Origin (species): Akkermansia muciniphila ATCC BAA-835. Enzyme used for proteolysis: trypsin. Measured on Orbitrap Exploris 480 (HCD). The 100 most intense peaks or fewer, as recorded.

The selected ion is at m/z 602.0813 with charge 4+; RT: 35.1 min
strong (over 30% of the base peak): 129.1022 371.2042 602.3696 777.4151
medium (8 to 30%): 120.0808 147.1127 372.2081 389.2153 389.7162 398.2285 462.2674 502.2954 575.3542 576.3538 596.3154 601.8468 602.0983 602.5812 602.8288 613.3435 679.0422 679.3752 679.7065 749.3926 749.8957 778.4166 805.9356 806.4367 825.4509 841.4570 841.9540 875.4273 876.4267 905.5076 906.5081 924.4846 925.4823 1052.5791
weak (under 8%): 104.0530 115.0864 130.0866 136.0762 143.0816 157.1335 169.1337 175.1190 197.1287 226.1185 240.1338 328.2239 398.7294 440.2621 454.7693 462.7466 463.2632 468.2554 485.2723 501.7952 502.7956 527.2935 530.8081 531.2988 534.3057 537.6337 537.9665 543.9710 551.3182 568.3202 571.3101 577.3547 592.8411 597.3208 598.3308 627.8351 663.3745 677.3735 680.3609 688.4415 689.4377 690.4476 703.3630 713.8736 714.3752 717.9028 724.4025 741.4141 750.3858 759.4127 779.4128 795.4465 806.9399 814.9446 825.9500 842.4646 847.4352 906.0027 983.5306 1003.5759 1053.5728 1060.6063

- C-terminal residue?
  Lysine (K)

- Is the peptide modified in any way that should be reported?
  No modification to report.

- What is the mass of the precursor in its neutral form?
  2404.296 Da = 4 × (m/z − 1.00728).

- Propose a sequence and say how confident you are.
  RVDPQKALASMGVKFPEGSFIK, probability 0.99

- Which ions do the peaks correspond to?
  147.1127 = y1 +K, 551.3182 = y5, 680.3609 = y6 +E, 777.4151 = y7 +P, 389.2153 = y7^2, 924.4846 = y8 +F, 462.7466 = y8^2, 1052.5791 = y9 +K, 713.8736 = y13^2, 749.3926 = y14^2 +A, 805.9356 = y15^2 +L, 537.6337 = y15^3, 841.4570 = y16^2 +A, 905.5076 = y17^2 +K, 679.0422 = y19^3 +PQ, 371.2042 = b3 +RVD, 468.2554 = b4 +P, 596.3154 = b5 +Q, 724.4025 = b6 +K, 795.4465 = b7 +A, 398.2285 = b7^2, 454.7693 = b8^2 +L, 627.8351 = b12^2, 677.3735 = b13^2 +V, 741.4141 = b14^2 +K, 814.9446 = b15^2 +F, 129.1022 = y1-H2O, 130.0866 = y1-NH3, 759.4127 = y7-H2O, 120.0808 = b2-NH3^2, 226.1185 = b4-NH3^2, 440.2621 = a4, 568.3202 = a5, 104.0530 = imm. M, 372.2081 = b3 isotope, 389.7162 = y7^2 isotope, 398.7294 = b7^2 isotope, 537.9665 = y15^3 isotope, 597.3208 = b5 isotope, 679.3752 = y19^3 isotope, 679.7065 = y19^3 2nd isotope, 714.3752 = y13^2 isotope, 749.8957 = y14^2 isotope, 778.4166 = y7 isotope, 779.4128 = y7 2nd isotope, 806.4367 = y15^2 isotope, 806.9399 = y15^2 2nd isotope, 841.9540 = y16^2 isotope, 906.0027 = y17^2 isotope, 906.5081 = y17^2 2nd isotope, 925.4823 = y8 isotope